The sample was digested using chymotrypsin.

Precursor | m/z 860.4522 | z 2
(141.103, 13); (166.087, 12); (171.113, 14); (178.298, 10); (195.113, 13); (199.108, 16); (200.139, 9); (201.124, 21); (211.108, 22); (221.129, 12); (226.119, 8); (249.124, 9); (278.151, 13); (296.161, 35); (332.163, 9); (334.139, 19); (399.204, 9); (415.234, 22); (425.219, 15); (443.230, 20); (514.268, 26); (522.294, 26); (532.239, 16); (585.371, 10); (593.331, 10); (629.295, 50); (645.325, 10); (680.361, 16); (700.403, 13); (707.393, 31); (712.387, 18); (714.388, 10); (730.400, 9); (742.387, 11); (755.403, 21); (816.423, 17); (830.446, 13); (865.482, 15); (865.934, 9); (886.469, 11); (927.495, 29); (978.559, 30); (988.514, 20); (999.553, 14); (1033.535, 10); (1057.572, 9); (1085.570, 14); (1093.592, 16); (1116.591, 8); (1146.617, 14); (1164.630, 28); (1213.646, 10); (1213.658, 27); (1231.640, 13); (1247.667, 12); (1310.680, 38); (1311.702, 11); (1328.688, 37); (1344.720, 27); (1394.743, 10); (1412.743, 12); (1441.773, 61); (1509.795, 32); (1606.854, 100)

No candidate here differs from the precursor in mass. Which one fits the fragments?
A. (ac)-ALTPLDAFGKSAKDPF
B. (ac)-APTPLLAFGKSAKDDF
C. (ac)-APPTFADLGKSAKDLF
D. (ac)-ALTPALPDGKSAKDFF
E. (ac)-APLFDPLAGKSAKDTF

Option C.

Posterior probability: 0.99
Fragment assignments:
* 1606.854 = y15
* 629.295 = internal PPTFAD
* 296.161 = internal PPT
* 1509.795 = y14
* 978.559 = y9
* 1164.630 = y11
* 514.268 = internal PPTFA
* 522.294 = y4
* 211.108 = b2
* 755.403 = y14²⁺
* 443.230 = internal PPTF
* 334.139 = internal FAD
* 532.239 = internal PTFAD
* 680.361 = y6
* 1093.592 = y10
* 865.482 = y8
* 1146.617 = y11-H2O
* 278.151 = internal PPT-H2O
* 1412.743 = y13
* 166.087 = y1
* 1311.702 = y12
* 645.325 = internal PTFADL
* 1394.743 = y13-H2O
* 593.331 = y5